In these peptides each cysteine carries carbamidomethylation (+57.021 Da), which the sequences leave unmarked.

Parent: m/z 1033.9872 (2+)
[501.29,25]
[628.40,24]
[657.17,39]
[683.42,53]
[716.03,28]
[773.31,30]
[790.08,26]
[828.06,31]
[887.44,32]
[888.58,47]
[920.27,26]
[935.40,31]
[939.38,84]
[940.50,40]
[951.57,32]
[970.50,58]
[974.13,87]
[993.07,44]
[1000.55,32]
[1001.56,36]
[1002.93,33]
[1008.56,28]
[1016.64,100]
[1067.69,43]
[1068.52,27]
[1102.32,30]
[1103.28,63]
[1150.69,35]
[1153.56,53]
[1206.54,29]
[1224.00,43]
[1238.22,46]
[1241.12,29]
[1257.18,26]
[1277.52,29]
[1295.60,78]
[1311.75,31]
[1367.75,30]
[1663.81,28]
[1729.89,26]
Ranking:
  [+26.0157]-VFEVSLADLQGDEDNAYR: 0.40
Observed mass: 2065.960 Da
Peak assignments: {"501.29": "b4", "683.42": "b6-H2O", "887.44": "b8", "939.38": "y8", "940.50": "y8 13C", "1000.55": "b9", "1277.52": "y11-H2O", "1295.60": "y11", "1729.89": "b16"}

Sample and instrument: The sample derives from Arabidopsis thaliana. The protein sample was treated with trypsin for digestion. Spectra were acquired on LTQ Orbitrap Velos. The fragment scans are low resolution (about ±0.5 m/z).